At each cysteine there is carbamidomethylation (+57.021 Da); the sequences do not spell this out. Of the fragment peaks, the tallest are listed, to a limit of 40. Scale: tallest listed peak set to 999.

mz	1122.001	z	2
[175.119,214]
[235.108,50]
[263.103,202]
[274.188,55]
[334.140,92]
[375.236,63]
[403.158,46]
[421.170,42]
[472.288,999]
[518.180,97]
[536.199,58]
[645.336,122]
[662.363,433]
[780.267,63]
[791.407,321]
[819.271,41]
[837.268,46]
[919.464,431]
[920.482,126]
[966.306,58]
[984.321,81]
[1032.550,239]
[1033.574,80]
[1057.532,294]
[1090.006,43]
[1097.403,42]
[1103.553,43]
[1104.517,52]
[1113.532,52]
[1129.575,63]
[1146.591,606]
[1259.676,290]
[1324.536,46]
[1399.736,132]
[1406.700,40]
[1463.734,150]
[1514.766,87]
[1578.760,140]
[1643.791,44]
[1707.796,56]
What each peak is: y1+ 175.12; y2+ 274.19; y3+ 375.24; y4+ 472.29; y5+ 662.36; y6+ 791.41; y7+ 919.46; y8+ 1032.55; y9+ 1146.59; y10+ 1259.68; y11+ 1406.70; y12+ 1463.73; y13+ 1578.76; y14+ 1707.80; b2+ 263.10; b3+ 334.14; b4+ 421.17; b5+ 536.20; b7+ 780.27; b9+ 984.32; b10+ 1097.40; b12+ 1324.54; y5-NH3+ 645.34; y12-CH4SO+ 1399.74; y13-CH4SO+ 1514.77; b4-H2O+ 403.16; a2+ 235.11; p-CH4SO++ 1090.01
Proposed sequence: FDASDEDGM(+15.99)INLQEW(+3.99)PTVR
Chance of being right: 0.90
Mods: oxidation on M9 and oxidation to kynurenine on W15
Elemental formula: C95H143N25O36S
Calculated mass: 2241.9848 Da
Share of listed intensity explained: 84%
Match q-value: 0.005
Precursor neutral mass: 2241.987 Da

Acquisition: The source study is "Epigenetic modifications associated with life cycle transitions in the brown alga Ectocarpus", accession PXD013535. Sample organism: Ectocarpus siliculosus. Protease used: trypsin. MS instrument: Q Exactive HF-X | fragmentation: HCD.